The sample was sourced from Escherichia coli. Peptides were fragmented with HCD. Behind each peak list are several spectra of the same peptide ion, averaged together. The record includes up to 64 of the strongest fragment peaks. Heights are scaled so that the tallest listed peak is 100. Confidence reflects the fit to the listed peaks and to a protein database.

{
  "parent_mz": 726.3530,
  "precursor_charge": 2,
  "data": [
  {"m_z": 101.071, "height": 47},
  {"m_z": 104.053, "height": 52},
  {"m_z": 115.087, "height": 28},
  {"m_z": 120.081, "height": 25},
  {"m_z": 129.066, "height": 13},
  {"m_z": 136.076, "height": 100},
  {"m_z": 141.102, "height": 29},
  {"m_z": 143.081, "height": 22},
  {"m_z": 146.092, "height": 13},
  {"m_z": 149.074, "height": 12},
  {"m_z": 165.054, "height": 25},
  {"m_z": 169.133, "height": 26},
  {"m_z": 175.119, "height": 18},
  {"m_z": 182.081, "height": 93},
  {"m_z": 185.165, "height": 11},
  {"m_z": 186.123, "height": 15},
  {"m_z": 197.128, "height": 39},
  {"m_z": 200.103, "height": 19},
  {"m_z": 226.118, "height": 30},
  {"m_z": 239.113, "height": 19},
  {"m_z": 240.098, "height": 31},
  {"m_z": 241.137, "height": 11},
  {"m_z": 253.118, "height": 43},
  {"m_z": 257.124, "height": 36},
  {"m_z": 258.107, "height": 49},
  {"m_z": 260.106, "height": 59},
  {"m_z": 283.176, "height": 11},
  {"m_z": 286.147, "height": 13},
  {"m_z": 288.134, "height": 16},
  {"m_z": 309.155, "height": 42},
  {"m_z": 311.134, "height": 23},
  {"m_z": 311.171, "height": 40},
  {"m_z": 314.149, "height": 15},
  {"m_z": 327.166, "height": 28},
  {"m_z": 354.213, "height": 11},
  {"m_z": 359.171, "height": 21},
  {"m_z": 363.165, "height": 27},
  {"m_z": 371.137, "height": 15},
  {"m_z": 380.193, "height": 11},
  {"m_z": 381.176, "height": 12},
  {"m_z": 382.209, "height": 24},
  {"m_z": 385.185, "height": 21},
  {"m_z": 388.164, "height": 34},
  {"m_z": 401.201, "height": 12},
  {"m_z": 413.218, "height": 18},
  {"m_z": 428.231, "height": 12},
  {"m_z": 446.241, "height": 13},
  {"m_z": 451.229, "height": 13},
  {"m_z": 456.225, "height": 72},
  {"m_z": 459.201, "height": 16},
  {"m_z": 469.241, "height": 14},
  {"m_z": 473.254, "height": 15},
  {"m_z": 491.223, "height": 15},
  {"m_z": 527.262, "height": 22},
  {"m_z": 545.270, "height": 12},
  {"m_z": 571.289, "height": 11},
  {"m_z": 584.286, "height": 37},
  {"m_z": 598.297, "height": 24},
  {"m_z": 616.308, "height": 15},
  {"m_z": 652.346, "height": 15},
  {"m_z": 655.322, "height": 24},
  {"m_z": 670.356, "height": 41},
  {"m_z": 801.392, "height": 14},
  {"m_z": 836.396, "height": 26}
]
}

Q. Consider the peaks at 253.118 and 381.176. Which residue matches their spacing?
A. For a gap of 128.058, the match is glutamine (Q), with residue mass 128.059.

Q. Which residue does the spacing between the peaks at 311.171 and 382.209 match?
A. gap=71.038; residue=alanine (A); residue mass=71.037

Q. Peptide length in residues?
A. Residues: 14.

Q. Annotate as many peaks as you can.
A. 182.081 is y(1), 253.118 is y(2), 381.176 is y(3), 836.396 is y(7), 143.081 is b(2), 311.171 is b(4), 382.209 is b(5), 469.241 is b(6), 616.308 is b(7), 363.165 is y(3)-H2O, 491.223 is y(4)-H2O, 451.229 is b(6)-H2O, 598.297 is b(7)-H2O, 115.087 is a(2), 283.176 is a(4), 354.213 is a(5), 327.166 is int PAAS, 359.171 is int VMQ, 388.164 is int MQQ, 456.225 is int PVMQ, 459.201 is int MQQA, 571.289 is int PAASFP, 584.286 is int PVMQQ, 655.322 is int PVMQQA, 101.071 is imm(Q), 104.053 is imm(M), 120.081 is imm(F), 136.076 is imm(Y)

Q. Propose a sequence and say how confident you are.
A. AAPAASFPVMQQAY - 0.99

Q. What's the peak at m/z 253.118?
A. The peak at m/z 253.118 is assigned to y(2), which represents the last 2 residues (AY), charge 1+.

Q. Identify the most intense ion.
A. That's imm(Y) at m/z 136.076, in other words the immonium ion of tyrosine.